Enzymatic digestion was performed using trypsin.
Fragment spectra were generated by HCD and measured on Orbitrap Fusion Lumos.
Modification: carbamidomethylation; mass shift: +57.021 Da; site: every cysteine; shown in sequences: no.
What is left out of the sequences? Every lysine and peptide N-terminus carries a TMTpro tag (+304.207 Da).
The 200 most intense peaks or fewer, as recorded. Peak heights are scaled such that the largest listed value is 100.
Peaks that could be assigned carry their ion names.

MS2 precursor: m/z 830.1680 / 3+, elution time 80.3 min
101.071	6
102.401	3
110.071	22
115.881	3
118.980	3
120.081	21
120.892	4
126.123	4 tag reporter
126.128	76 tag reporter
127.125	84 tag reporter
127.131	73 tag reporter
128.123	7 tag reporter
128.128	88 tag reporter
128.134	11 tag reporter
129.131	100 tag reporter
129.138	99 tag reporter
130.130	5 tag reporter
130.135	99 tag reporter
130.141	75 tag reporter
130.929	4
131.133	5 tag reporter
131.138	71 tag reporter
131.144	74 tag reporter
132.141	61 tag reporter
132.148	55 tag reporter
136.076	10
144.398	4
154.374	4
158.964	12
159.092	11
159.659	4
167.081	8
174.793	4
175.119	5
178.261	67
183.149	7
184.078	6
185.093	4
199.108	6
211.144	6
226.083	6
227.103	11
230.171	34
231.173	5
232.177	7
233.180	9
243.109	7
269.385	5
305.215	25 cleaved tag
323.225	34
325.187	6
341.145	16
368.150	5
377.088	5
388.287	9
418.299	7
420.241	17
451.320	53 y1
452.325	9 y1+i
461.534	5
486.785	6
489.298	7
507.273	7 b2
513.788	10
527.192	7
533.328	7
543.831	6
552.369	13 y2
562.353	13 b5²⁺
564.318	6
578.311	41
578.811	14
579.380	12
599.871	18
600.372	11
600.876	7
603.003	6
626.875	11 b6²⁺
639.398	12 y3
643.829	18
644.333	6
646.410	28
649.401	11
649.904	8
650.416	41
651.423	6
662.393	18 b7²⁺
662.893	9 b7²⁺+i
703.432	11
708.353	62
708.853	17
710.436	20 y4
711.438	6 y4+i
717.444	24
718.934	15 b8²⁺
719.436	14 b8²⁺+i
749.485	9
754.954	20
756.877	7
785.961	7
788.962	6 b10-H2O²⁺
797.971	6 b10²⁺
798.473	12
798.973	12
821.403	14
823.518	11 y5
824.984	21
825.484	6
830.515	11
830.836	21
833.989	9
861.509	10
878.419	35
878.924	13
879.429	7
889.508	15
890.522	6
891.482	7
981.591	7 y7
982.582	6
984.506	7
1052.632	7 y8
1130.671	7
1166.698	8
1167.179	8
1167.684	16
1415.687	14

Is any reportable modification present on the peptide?
No, nothing to report.

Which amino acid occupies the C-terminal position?
K (lysine).

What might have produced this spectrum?
SDLKAEALASAIASTK - very high

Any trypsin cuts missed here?
Missed cleavages: 1; C-terminal to K4.

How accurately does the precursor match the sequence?
m/z calculated: 830.1649. Resulting error: +3.7 ppm.